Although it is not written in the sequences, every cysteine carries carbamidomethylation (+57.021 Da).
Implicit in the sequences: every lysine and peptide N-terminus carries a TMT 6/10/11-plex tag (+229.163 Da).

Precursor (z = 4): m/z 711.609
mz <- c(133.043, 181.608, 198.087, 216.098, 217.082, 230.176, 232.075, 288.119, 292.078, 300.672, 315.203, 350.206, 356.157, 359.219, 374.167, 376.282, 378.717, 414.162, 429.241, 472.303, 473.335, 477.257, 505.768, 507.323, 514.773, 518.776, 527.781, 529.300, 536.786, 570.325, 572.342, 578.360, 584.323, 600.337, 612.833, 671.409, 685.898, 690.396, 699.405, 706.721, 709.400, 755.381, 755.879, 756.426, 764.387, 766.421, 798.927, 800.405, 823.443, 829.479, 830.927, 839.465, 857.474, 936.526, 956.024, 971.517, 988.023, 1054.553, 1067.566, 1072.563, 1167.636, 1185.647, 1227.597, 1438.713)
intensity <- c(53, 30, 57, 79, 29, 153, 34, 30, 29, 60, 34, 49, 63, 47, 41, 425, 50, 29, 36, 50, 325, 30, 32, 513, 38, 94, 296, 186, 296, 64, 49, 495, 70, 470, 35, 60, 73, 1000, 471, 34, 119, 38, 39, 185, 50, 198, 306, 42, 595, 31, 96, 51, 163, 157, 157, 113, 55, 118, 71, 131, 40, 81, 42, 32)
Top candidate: NGQAVGTNTIGSSEACMLGGMAMK
Certainty: 99%
Modifications: only the fixed ones
Formula: C110[13C]8H201N31[15N]2O39S4
Bond coverage: 17 of 23
Order not fixed by the main ion series: N1-Q3, G11-A15
Identified fragments: 133.043 is immonium C(cam), 198.087 is internal TN-18, 216.098 is internal TN, 217.082 is internal SE, 232.075 is internal AC, 288.119 is internal SEA, 292.078 is internal CM, 374.167 is internal GTNT, 376.282 is y1, 507.323 is y2, 529.300 is b3, 572.342 is a4, 578.360 is y3, 600.337 is b4, 671.409 is a5, 699.405 is b5, 709.400 is y4, 756.426 is b6, 766.421 is y5, 823.443 is y6, 829.479 is a7, 839.465 is b7-18, 857.474 is b7, 936.526 is y7, 971.517 is b8, 1054.553 is b9-18, 1067.566 is y8, 1072.563 is b9, 1167.636 is b10-18, 1185.647 is b10, 1227.597 is y9

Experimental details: The sample originates from Escherichia coli. Digestion was done with trypsin. The fragmentation method was HCD, and the measurements were made on Orbitrap Fusion.